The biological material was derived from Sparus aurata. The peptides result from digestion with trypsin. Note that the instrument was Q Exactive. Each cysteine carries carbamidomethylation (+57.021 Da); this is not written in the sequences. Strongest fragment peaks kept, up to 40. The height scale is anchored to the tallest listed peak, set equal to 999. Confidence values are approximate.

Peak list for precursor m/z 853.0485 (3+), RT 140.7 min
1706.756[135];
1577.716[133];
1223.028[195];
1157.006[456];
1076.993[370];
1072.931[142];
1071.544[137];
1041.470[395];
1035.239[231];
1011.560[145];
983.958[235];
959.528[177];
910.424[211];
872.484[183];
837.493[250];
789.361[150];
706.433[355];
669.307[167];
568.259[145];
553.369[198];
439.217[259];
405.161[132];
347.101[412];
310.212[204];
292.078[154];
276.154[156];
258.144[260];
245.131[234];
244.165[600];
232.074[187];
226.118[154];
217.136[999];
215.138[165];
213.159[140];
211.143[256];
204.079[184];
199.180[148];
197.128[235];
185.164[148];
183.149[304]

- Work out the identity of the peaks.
  204.079 CA-CO internal; 217.136 a2; 232.074 CA internal; 245.131 b2; 258.144 y2-H2O; 276.154 y2; 292.078 MC internal; 347.101 CAD internal; 405.161 b3; 439.217 y3; 568.259 y4; 669.307 y5; 789.361 y12++; 910.424 y14++; 983.958 y15++; 1041.470 y16++; 1071.544 y8; 1076.993 y17++; 1157.006 y18++; 1577.716 y12; 1706.756 y13

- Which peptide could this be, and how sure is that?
  IMCADFLENNYDRVFTEYEK
P(correct): 0.99

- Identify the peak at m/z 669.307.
  m/z 669.307 is identified as y5, representing the last 5 residues (TEYEK), charge 1+.

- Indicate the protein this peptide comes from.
  Calcium binding protein 39, like 1 (cab39l1, A0A671X367), residues 197 to 216.

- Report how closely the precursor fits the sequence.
  The calculated m/z equals 853.0506; accordingly, the error equals -2.5 ppm.